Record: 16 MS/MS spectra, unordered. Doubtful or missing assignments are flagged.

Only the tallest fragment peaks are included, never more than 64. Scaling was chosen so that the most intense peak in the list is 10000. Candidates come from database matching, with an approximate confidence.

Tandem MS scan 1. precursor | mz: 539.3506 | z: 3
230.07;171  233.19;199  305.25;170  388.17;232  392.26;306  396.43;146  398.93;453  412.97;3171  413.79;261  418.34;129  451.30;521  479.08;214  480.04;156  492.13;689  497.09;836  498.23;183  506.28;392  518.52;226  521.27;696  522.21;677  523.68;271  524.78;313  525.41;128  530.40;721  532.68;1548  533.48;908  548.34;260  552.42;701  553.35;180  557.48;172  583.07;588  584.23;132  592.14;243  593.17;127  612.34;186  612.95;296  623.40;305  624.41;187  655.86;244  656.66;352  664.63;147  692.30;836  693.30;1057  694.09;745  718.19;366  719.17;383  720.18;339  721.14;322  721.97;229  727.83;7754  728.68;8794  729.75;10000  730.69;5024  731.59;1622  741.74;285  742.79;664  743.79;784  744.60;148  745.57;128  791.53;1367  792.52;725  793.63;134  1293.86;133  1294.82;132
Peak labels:
451.30 → y1 +K[+304.2071]
552.42 → y2 +T
623.40 → y3 +A
791.53 → y5 +PA
392.26 → b1 +[+304.2071]-S
412.97 → b2(2+) +K[+304.2071]
497.09 → b4(2+) +PA
532.68 → b5(2+) +A
583.07 → b6(2+) +T
553.35 → y2 iso1
792.52 → y5 iso1
Assignment: [+304.2071]-SK[+304.2071]PAATK[+304.2071] selected as M+1 0.90
Calculated mass: 1614.0286 Da; Explained intensity: 17%; Backbone bonds with an ion: 5 of 6; Measured neutral mass: 1615.030 Da (M+1 peak)

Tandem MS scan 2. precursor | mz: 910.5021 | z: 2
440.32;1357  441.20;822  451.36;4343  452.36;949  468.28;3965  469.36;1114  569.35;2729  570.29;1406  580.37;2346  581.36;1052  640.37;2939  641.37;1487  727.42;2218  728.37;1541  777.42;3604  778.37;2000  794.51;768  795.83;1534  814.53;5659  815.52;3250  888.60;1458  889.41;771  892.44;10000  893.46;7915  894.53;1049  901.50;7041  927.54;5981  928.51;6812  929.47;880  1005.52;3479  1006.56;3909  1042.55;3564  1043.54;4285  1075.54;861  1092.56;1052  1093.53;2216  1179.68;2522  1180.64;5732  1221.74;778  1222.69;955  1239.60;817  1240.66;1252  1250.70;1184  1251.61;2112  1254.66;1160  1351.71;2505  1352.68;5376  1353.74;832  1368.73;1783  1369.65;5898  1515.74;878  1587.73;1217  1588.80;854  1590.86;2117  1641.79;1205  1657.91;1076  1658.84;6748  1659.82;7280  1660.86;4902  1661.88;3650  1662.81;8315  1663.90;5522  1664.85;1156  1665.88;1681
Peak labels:
451.36 → y1 +K[+304.2071]
580.37 → y2 +E
727.42 → y3 +F
814.53 → y4 +S
927.54 → y5 +I
1042.55 → y6 +D
1179.68 → y7 +H
1250.70 → y8 +A
1351.71 → y9 +T
468.28 → b1 +[+304.2071]-Y
569.35 → b2 +T
640.37 → b3 +A
777.42 → b4 +H
892.44 → b5 +D
1005.52 → b6 +I
1092.56 → b7 +S
1239.60 → b8 +F
1368.73 → b9 +E
1221.74 → b8-18
440.32 → a1
452.36 → y1 iso1
469.36 → b1 iso1
581.36 → y2 iso1
641.37 → b3 iso1
778.37 → b4 iso1
815.52 → y4 iso1
Assignment: [+304.2071]-YTAHDISFEK[+304.2071] selected as M+1 0.99
Calculated mass: 1817.9809 Da; Explained intensity: 39%; Backbone bonds with an ion: 9 of 9; Measured neutral mass: 1818.990 Da (M+1 peak)

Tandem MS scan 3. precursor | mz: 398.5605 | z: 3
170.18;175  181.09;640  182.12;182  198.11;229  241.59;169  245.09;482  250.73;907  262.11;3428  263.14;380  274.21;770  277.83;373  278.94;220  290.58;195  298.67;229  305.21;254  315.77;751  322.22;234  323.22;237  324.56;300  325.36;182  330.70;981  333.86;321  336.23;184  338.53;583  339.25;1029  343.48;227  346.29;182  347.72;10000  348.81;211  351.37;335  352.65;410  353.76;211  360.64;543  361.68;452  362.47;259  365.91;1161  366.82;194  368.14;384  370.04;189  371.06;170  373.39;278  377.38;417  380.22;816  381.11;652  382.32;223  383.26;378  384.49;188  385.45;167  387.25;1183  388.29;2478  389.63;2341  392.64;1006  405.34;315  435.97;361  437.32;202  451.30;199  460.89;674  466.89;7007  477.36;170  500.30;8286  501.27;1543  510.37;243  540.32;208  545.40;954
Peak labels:
274.21 → y2 +VR
500.30 → y4 +PE
250.73 → y4(2+)
466.89 → y5(2+) +K[+304.2071]
262.11 → b2 +NM[+15.9949]
347.72 → b3(2+) +K[+304.2071]
387.25 → b4-18(2+)
392.64 → prec-18(3+)
501.27 → y4 iso1
Assignment: NM[+15.9949]K[+304.2071]PEVR 0.95
Calculated mass: 1192.6559 Da; Mass error: +3.2 ppm; Explained intensity: 58%; Backbone bonds with an ion: 3 of 6; Measured neutral mass: 1192.660 Da

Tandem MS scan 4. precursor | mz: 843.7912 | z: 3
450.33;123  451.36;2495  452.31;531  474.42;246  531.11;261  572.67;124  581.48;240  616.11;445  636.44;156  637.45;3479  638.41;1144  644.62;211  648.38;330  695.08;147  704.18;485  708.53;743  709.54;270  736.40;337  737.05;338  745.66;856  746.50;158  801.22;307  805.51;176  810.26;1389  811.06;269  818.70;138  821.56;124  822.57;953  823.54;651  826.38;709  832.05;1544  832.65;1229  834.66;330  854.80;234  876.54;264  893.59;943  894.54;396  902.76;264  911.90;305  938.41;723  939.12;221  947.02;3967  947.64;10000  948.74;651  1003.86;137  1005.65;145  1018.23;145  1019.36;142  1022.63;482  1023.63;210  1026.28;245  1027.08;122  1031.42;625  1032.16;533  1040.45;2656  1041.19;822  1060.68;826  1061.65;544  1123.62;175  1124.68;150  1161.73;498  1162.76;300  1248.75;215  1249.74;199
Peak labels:
451.36 → y1 +K[+304.2071]
637.45 → y2 +W
708.53 → y3 +A
822.57 → y4 +N
893.59 → y5 +A
1022.63 → y6 +E
648.38 → b3 +[+304.2071]-NTQ
947.64 → b5 +WL
1060.68 → b6 +L
1161.73 → b7 +T
1248.75 → b8 +S
947.02 → b15(2+)
1040.45 → b16(2+) +W
876.54 → y5-17
745.66 → b11-18(2+)
810.26 → b12-18(2+)
452.31 → y1 iso1
638.41 → y2 iso1
709.54 → y3 iso1
823.54 → y4 iso1
894.54 → y5 iso1
948.74 → b5 iso1
1023.63 → y6 iso1
1061.65 → b6 iso1
1162.76 → b7 iso1
1249.74 → b8 iso1
Assignment: [+304.2071]-NTQWLLTSGTTEANAWK[+304.2071] 0.99
Calculated mass: 2528.3520 Da; Mass error: -0.1 ppm; Explained intensity: 73%; Backbone bonds with an ion: 11 of 16; Measured neutral mass: 2528.352 Da

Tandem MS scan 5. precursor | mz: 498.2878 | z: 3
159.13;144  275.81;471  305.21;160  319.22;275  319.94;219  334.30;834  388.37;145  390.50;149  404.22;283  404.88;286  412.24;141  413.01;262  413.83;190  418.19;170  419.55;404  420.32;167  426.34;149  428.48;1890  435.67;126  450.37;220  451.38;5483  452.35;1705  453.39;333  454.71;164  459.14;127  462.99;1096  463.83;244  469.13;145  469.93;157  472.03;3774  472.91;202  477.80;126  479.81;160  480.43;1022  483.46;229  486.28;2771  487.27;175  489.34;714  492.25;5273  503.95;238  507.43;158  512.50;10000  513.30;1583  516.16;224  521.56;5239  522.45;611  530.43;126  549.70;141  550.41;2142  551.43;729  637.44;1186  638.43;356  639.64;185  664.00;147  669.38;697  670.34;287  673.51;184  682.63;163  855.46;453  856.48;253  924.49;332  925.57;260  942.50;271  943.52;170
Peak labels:
451.38 → y1 +K[+304.2071]
550.41 → y2 +V
275.81 → y2(2+)
637.44 → y3 +S
319.22 → y3(2+)
669.38 → b3 +[+304.2071]-SYN
855.46 → b4 +W
428.48 → b4(2+)
942.50 → b5 +S
472.03 → b5(2+)
521.56 → b6(2+) +V
924.49 → b5-18
462.99 → b5-18(2+)
512.50 → b6-18(2+)
492.25 → prec-18(3+)
452.35 → y1 iso1
551.43 → y2 iso1
638.43 → y3 iso1
670.34 → b3 iso1
856.48 → b4 iso1
943.52 → b5 iso1
Assignment: [+304.2071]-SYNWSVK[+304.2071] selected as M+1 0.98
Calculated mass: 1490.8379 Da; Explained intensity: 74%; Backbone bonds with an ion: 4 of 6; Measured neutral mass: 1491.842 Da (M+1 peak)

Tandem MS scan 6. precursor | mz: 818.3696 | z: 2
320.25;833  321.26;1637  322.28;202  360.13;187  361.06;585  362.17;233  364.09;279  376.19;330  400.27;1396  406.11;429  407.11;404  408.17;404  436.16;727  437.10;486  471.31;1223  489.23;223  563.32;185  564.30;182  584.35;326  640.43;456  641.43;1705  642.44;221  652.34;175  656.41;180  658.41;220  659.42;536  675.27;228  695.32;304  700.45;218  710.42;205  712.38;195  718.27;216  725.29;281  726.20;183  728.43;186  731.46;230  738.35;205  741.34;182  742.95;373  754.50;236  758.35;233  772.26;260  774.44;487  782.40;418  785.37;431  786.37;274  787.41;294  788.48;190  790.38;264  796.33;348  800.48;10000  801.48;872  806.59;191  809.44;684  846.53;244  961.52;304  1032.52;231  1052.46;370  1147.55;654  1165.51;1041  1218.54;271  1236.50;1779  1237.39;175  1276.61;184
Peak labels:
400.27 → y3 +PQR
471.31 → y4 +A
584.35 → y5 +L
731.46 → y6 +F
846.53 → y7 +D
961.52 → y8 +D
1032.52 → y9 +A
489.23 → b4
675.27 → b6 +DA
790.38 → b7 +D
1052.46 → b9 +DF
1165.51 → b10 +L
1236.50 → b11 +A
772.26 → b7-18
1218.54 → b11-18
809.44 → prec-18(2+)
1237.39 → b11 iso1
Assignment: DPFEDADDFLAPQR 0.99
Calculated mass: 1634.7213 Da; Mass error: +2.1 ppm; Explained intensity: 25%; Backbone bonds with an ion: 8 of 13; Measured neutral mass: 1634.725 Da

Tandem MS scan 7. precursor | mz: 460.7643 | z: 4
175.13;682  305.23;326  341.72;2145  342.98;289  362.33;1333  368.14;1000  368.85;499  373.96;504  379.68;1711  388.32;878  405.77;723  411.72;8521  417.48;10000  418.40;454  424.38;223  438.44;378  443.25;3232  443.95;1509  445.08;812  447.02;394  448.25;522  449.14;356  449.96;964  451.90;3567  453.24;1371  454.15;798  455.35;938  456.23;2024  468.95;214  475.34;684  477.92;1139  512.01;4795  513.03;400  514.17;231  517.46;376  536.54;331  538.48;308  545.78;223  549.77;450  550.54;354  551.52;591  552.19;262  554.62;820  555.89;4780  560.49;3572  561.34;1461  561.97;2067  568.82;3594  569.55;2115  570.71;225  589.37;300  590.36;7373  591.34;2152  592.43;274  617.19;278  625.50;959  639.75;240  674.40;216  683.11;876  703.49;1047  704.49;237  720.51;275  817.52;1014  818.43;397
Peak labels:
175.13 → y1 +R
453.24 → y3 +YD
443.25 → y4(2+) +K[+304.2071]
512.01 → y5(2+) +H
341.72 → y5(3+)
568.82 → y6(2+) +N
379.68 → y6(3+)
625.50 → y7(2+) +I
417.48 → y7(3+)
683.11 → y8(2+) +D
362.33 → b1 +[+304.2071]-G
475.34 → b2 +I
590.36 → b3 +D
703.49 → b4 +I
817.52 → b5 +N
477.92 → b6(2+) +H
555.89 → b9(3+) +K[+304.2071]YD
591.34 → b3 iso1
704.49 → b4 iso1
818.43 → b5 iso1
Assignment: [+304.2071]-GIDINHK[+304.2071]YDR selected as M+1 0.98
Calculated mass: 1838.0296 Da; Explained intensity: 55%; Backbone bonds with an ion: 8 of 9; Measured neutral mass: 1839.028 Da (M+1 peak)

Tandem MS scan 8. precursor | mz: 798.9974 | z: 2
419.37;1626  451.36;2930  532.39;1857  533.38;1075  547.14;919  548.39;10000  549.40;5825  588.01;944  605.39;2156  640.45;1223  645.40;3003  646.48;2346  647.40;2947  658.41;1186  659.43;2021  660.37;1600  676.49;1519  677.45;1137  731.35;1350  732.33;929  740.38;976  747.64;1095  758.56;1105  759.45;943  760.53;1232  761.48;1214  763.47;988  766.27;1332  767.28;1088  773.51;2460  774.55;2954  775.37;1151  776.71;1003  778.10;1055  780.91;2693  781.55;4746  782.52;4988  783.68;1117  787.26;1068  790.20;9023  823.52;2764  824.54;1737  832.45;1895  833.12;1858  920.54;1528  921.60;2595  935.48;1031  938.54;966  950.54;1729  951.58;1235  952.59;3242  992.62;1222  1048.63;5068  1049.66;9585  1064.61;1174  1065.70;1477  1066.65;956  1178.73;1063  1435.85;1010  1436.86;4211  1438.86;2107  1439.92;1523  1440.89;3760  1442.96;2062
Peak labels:
451.36 → y1 +K[+304.2071]
548.39 → y2 +P
676.49 → y3 +Q
823.52 → y4 +F
951.58 → y5 +Q
1064.61 → y6 +I
419.37 → b1 +[+304.2071]-N
532.39 → b2 +I
645.40 → b3 +I
773.51 → b4 +Q
920.54 → b5 +F
1048.63 → b6 +Q
658.41 → y3-18
659.43 → y3-17
824.54 → y4 iso1
Assignment: [+304.2071]-NIIQFQPK[+304.2071] selected as M+1 0.90
Calculated mass: 1594.9692 Da; Explained intensity: 28%; Backbone bonds with an ion: 7 of 7; Measured neutral mass: 1595.980 Da (M+1 peak)

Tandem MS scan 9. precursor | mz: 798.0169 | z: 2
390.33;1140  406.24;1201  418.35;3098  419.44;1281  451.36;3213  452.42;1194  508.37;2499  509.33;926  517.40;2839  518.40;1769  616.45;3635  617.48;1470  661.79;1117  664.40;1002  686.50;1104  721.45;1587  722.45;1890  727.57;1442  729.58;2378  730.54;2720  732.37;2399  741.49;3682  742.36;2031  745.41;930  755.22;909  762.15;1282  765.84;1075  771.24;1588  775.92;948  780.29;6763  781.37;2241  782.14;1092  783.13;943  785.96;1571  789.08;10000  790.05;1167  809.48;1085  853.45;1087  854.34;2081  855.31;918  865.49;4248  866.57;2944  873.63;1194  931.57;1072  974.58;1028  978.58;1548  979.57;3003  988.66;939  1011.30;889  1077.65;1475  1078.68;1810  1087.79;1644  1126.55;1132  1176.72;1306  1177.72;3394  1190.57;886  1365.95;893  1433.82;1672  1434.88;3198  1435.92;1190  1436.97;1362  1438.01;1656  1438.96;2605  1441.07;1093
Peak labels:
451.36 → y1 +K[+304.2071]
508.37 → y2 +G
664.40 → y4 +GV
721.45 → y5 +G
865.49 → y7 +GS
978.58 → y8 +L
1077.65 → y9 +V
1176.72 → y10 +V
418.35 → b1 +[+304.2071]-I
517.40 → b2 +V
616.45 → b3 +V
729.58 → b4 +L
873.63 → b6 +GS
390.33 → a1
452.42 → y1 iso1
509.33 → y2 iso1
617.48 → b3 iso1
866.57 → y7 iso1
Assignment: [+304.2071]-IVVLGSGGVGK[+304.2071] selected as M+1 0.99
Calculated mass: 1593.0111 Da; Explained intensity: 31%; Backbone bonds with an ion: 8 of 10; Measured neutral mass: 1594.019 Da (M+1 peak)

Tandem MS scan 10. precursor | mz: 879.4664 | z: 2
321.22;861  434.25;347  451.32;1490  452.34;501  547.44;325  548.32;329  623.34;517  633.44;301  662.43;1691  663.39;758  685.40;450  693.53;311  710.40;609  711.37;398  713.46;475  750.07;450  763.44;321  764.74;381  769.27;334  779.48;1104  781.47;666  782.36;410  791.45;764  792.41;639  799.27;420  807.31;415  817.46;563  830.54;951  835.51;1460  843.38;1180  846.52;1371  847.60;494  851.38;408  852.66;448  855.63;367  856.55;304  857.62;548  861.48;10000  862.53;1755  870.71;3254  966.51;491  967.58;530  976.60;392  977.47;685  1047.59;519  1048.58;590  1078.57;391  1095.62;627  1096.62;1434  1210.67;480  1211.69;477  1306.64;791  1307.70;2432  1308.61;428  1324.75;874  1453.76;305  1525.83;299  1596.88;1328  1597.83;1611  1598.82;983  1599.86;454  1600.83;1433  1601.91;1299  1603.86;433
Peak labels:
451.32 → y1 +K[+304.2071]
623.34 → y3 +GD
710.40 → y4 +S
781.47 → y5 +A
966.51 → y7 +AN
1095.62 → y8 +E
1210.67 → y9 +D
434.25 → b1 +[+304.2071]-E
547.44 → b2 +L
662.43 → b3 +D
791.45 → b4 +E
976.60 → b6 +AN
1047.59 → b7 +A
1078.57 → y8-17
452.34 → y1 iso1
663.39 → b3 iso1
782.36 → y5 iso1
Assignment: [+304.2071]-ELDEANASGDK[+304.2071] selected as M+1 0.98
Calculated mass: 1755.9136 Da; Explained intensity: 19%; Backbone bonds with an ion: 8 of 10; Measured neutral mass: 1756.918 Da (M+1 peak)

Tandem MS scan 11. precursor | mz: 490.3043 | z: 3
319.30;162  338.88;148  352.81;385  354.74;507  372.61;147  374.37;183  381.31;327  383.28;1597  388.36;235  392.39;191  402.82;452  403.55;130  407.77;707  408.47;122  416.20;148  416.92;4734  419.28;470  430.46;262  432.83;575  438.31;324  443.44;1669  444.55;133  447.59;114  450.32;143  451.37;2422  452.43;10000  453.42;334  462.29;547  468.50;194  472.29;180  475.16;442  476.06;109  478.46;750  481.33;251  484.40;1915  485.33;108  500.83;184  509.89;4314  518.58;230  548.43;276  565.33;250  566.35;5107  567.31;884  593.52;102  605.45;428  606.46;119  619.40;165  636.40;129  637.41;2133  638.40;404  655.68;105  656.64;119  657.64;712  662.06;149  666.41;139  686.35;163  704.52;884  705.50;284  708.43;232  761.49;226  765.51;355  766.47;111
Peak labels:
451.37 → y1 +K[+304.2071]
566.35 → y2 +D
637.41 → y3 +A
708.43 → y4 +A
354.74 → y4(2+)
765.51 → y5 +G
383.28 → y5(2+)
432.83 → y6(2+) +V
605.45 → b3 +K[+304.2071]TA
704.52 → b4 +V
352.81 → b4(2+)
761.49 → b5 +G
381.31 → b5(2+)
416.92 → b6(2+) +A
452.43 → b7(2+) +A
509.89 → b8(2+) +D
548.43 → y2-18
443.44 → b7-18(2+)
484.40 → prec-18(3+)
567.31 → y2 iso1
606.46 → b3 iso1
638.40 → y3 iso1
705.50 → b4 iso1
766.47 → y5 iso1
Assignment: K[+304.2071]TAVGAADK[+304.2071] 0.60; [+304.2071]-KTAVGAADK[+304.2071] 0.35
The doubt is over which residue is modified.
Measured neutral mass: 1467.891 Da

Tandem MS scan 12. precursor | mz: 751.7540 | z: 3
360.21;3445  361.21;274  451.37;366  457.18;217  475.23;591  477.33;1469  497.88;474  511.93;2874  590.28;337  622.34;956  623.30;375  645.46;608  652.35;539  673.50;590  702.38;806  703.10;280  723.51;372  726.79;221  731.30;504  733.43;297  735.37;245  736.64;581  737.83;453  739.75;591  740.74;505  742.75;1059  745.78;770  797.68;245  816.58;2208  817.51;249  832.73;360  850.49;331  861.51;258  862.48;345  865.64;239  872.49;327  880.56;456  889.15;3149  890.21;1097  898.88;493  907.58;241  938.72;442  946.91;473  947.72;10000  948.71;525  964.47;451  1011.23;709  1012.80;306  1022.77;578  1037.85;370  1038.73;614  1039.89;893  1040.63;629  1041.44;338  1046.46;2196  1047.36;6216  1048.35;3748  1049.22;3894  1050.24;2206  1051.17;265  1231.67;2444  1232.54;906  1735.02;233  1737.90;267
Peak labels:
360.21 → y3 +GQR
475.23 → y4 +N[+0.9840]
622.34 → y5 +F
850.49 → y7 +VE
964.47 → y8 +N
1231.67 → y11 +PGL
832.73 → y12(2+) +K[+304.2071]
889.15 → y13(2+) +L
477.33 → b2 +[+304.2071]-GD
590.28 → b3 +L
1022.77 → b4 +K[+304.2071]
511.93 → b4(2+)
645.46 → b7(2+) +PGL
702.38 → b8(2+) +N
816.58 → b10(2+) +VE
947.72 → b12(2+) +FN[+0.9840]
1039.89 → b14(2+) +GQ
457.18 → y4-18
733.43 → y6-18
361.21 → y3 iso1
623.30 → y5 iso1
1232.54 → y11 iso1
Assignment: [+304.2071]-GDLK[+304.2071]PGLNVEFN[+0.9840]GQR 0.99
Calculated mass: 2252.2410 Da; Mass error: -0.4 ppm; Explained intensity: 49%; Backbone bonds with an ion: 9 of 14; Measured neutral mass: 2252.240 Da

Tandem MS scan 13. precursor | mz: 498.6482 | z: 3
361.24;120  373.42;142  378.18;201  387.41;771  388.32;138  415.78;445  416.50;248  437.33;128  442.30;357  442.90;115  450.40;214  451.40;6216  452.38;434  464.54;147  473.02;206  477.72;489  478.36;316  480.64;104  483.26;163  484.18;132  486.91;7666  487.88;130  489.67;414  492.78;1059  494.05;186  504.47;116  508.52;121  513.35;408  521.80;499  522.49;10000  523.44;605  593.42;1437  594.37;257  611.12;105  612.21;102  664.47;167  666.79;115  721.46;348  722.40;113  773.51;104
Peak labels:
593.42 → y3 +AAK[+304.2071]
721.46 → y5 +GA
387.41 → b5(2+)
415.78 → b6(2+) +G
486.91 → b8(2+) +AA
442.30 → b7-18(2+)
451.40 → y1 or b7(2+)
522.49 → b9(2+) or y2
492.78 → prec-18(3+)
594.37 → y3 iso1
722.40 → y5 iso1
Assignment: [+304.2071]-KPATAGAAAK[+304.2071] 0.45; K[+304.2071]PATAGAAAK[+304.2071] 0.35
The doubt is over which residue is modified.
Measured neutral mass: 1492.923 Da

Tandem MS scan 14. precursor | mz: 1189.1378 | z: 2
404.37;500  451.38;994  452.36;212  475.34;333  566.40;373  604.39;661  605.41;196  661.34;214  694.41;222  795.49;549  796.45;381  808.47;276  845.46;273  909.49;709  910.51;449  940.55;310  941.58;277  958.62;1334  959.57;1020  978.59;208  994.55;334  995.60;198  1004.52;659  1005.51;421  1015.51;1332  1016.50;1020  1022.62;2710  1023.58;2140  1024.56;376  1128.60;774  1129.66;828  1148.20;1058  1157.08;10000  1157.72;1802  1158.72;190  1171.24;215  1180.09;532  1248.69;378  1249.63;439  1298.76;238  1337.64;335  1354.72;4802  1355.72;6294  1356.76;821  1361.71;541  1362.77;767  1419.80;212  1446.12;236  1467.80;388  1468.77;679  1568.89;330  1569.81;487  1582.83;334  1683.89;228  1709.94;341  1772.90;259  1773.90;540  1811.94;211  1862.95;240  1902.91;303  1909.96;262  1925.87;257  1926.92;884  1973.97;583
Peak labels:
451.38 → y1 +K[+304.2071]
566.40 → y2 +D
694.41 → y3 +Q
795.49 → y4 +T
958.62 → y5 +Y
1015.51 → y6 +G
1128.60 → y7 +L
1354.72 → y9 +PE
1467.80 → y10 +L
1568.89 → y11 +T
1772.90 → y13 +GM[+15.9949]
404.37 → b1 +[+304.2071]-V
475.34 → b2 +A
604.39 → b3 +E
661.34 → b4 +G
808.47 → b5 +M[+15.9949]
909.49 → b6 +T
1022.62 → b7 +L
1248.69 → b9 +PE
1361.71 → b10 +L
1925.87 → b15
940.55 → y5-18
1337.64 → y9-17
1004.52 → b7-18
994.55 → a7
452.36 → y1 iso1
605.41 → b3 iso1
910.51 → b6 iso1
959.57 → y5 iso1
1016.50 → y6 iso1
1023.58 → b7 iso1
Assignment: [+304.2071]-VAEGM[+15.9949]TLPELGYTQDK[+304.2071] selected as M+1 0.95
Calculated mass: 2375.2540 Da; Explained intensity: 44%; Backbone bonds with an ion: 14 of 15; Measured neutral mass: 2376.261 Da (M+1 peak)

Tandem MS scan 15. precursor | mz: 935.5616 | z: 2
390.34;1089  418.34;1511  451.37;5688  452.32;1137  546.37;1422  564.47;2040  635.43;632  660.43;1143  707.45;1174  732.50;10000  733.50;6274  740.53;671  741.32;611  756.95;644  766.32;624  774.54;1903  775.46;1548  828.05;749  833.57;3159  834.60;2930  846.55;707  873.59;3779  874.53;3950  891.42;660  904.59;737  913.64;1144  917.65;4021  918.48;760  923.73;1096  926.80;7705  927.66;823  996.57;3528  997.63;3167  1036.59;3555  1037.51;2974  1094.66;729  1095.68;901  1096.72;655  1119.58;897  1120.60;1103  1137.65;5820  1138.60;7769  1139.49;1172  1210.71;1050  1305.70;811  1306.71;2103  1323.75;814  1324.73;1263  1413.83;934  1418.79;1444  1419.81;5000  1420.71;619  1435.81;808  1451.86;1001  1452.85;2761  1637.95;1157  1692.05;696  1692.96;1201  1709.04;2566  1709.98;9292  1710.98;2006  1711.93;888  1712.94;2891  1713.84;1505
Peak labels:
451.37 → y1 +K[+304.2071]
564.47 → y2 +I
635.43 → y3 +A
732.50 → y4 +P
833.57 → y5 +T
996.57 → y6 +Y
1095.68 → y7 +V
1323.75 → y9 +NN
1451.86 → y10 +Q
418.34 → b1 +[+304.2071]-I
546.37 → b2 +Q
660.43 → b3 +N
774.54 → b4 +N
873.59 → b5 +V
1036.59 → b6 +Y
1137.65 → b7 +T
1305.70 → b9 +PA
1418.79 → b10 +I
1306.71 → y9-17
1119.58 → b7-18
1120.60 → b7-17
390.34 → a1
452.32 → y1 iso1
1037.51 → b6 iso1
1096.72 → y7 iso1
Assignment: [+304.2071]-IQNNVYTPAIK[+304.2071] selected as M+1 0.95
Calculated mass: 1868.1017 Da; Explained intensity: 41%; Backbone bonds with an ion: 10 of 10; Measured neutral mass: 1869.109 Da (M+1 peak)

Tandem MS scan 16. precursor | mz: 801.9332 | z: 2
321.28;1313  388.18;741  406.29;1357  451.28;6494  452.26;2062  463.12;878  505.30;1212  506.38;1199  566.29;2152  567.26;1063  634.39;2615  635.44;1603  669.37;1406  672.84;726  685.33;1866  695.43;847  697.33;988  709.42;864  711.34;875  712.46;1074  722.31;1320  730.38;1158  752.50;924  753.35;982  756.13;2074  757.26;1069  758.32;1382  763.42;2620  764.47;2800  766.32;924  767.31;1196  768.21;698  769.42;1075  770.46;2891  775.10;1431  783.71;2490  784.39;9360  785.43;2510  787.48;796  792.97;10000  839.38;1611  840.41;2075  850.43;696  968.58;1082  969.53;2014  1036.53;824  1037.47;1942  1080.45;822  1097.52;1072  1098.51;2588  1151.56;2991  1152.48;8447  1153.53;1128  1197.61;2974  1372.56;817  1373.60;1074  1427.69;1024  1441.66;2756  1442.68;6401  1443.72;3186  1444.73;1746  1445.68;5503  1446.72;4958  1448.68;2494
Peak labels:
451.28 → y1 +K[+304.2071]
566.29 → y2 +D
695.43 → y3 +E
752.50 → y4 +G
839.38 → y5 +S
968.58 → y6 +E
1097.52 → y7 +E
406.29 → b1 +[+304.2071]-T
505.30 → b2 +V
634.39 → b3 +E
763.42 → b4 +E
850.43 → b5 +S
1036.53 → b7 +GE
1151.56 → b8 +D
452.26 → y1 iso1
567.26 → y2 iso1
Assignment: [+304.2071]-TVEESGEDK[+304.2071] selected as M+1 0.99
Calculated mass: 1600.8441 Da; Explained intensity: 21%; Backbone bonds with an ion: 8 of 8; Measured neutral mass: 1601.852 Da (M+1 peak)

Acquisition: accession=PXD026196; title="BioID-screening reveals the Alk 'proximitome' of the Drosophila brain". The sample material stems from Drosophila melanogaster. Conditions of this sample: material: larval brain; extract: streptavidin pull-down of biotinylated proteins. Cleavage enzyme: trypsin. Tandem mass spectra were obtained on Orbitrap Fusion Lumos by means of CID fragmentation. The fragment scans are low resolution (about ±0.5 m/z).